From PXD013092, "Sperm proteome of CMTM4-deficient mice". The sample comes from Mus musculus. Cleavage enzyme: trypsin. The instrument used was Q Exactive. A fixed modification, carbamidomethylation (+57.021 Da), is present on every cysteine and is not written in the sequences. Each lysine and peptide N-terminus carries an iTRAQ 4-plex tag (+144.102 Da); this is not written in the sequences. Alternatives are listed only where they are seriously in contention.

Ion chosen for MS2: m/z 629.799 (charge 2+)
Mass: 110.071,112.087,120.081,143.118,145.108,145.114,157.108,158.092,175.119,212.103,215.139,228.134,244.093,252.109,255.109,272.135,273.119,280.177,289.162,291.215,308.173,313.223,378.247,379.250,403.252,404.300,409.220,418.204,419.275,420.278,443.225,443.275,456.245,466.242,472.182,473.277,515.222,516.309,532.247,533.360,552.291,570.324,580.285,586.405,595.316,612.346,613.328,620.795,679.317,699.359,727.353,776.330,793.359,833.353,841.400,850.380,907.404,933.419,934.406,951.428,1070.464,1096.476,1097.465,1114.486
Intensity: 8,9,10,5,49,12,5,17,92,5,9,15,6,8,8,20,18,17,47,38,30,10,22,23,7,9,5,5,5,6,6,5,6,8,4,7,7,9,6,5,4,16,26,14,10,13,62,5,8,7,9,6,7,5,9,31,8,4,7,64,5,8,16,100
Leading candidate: YTGNFNENR [99%]
Theoretical neutral mass: 1257.5860 Da | Explained intensity: 54% | Backbone bonds with an ion: 8 of 8 | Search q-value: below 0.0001 | Protein's organism: Mus musculus
Identified fragments:
y1+	175.119
y8+	951.428
tag ion	145.108
y2+	289.162
y7+	850.380
b1+	308.173
b4+	580.285
y2-NH3+	272.135
int. TGN	273.119
y1-NH3+	158.092
a1+	280.177
immonium F	120.081
b5+	727.353
b6+	841.400
immonium R-NH3	112.087
y5+	679.317
b3+	466.242
int. TGN-H2O	255.109
y6+	793.359
y4-NH3+	515.222
a5+	699.359
y8-NH3+	934.406
y4+	532.247
int. NE	244.093
y6-NH3+	776.330
p-H2O++	620.795
b2+	409.220
y7-NH3+	833.353
y3+	418.204
y1-H2O+	157.108
a4+	552.291
y8-H2O+	933.419